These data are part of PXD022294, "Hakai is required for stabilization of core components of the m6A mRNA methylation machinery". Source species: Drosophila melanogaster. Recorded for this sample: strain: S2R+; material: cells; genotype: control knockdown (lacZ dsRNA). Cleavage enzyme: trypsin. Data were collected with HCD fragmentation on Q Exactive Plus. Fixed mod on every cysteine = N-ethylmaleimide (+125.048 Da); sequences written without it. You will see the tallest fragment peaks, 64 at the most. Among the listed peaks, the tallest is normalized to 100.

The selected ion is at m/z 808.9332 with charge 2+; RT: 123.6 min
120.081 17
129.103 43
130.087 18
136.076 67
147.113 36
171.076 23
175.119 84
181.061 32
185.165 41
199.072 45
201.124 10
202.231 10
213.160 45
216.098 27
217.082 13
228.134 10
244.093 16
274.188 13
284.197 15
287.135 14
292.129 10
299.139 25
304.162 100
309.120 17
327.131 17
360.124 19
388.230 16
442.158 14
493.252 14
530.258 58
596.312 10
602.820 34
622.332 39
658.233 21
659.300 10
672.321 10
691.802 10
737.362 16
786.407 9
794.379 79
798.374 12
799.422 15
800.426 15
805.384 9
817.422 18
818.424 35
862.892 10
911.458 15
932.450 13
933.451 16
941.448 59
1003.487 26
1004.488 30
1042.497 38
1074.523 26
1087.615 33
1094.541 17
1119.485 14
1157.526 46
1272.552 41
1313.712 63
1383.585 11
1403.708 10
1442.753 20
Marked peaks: imm. Y = 136.076, y1 = 175.119, a2 = 185.165, b2 = 213.160, b3 = 284.197, y2-NH3 = 287.135, y2 = 304.162, y4 = 530.258, y9^2 = 602.820, y5 = 659.300, y6-NH3 = 798.374, precursor-NH3^2 = 800.426, y7-NH3 = 911.458, y8-NH3 = 1074.523, b9 = 1087.615, b11 = 1313.712, b12 = 1442.753
Candidates:
1. VLAELYLREPEER [high]
Modifications: none
Monoisotopic mass: 1615.8570 Da
Matched intensity: 38%
Cleavages seen: 7 of 12
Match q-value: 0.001
Protein match: Protein ELYS homolog (Elys, Q9VWE6)
Precursor neutral mass: 1615.852 Da
Residues the ladder does not order: V1-L2, L5-R8, P10-E11